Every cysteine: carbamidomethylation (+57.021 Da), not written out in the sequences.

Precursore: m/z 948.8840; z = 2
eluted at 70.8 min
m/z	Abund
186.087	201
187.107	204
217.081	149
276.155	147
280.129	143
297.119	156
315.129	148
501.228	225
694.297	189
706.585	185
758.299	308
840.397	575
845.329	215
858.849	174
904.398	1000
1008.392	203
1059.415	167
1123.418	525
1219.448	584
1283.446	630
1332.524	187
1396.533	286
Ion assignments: 186.087 internal-GQ | 187.107 b2 | 217.081 internal-SE | 276.155 y2 | 297.119 internal-EGQ-H2O | 315.129 internal-EGQ | 501.228 b5 | 694.297 y6-CH4SO | 758.299 y6 | 845.329 y7 | 1008.392 y8 | 1059.415 y9-CH4SO | 1123.418 y9 | 1219.448 y10-CH4SO | 1283.446 y10 | 1396.533 y11
Top hit: VSEGQLCDYSGM[+15.9949]DYEK (prob. 0.99)
Formula: C78H117N19O32S2 | Calculated monoisotopic mass: 1895.7553 Da | Measured neutral mass: 1895.753 Da | Order taken from the database: V1-S2, E3-Q5, G11-Y14, E15-K16

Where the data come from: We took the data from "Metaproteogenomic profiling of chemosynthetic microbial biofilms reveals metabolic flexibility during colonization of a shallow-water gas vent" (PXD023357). Recorded for this sample: organism: microbial mat metagenome (Epsilon- and Gammaproteobacteria); material: filamentous microbial biofilm; setting: shallow-water marine gas vent, about 3 m depth; extract: total protein, Laemmli buffer and urea, in-gel trypsin digest; method: label-free nanoLC-MS/MS, C18, Q Exactive HF, data-dependent acquisition. Digestion of the proteins employed trypsin.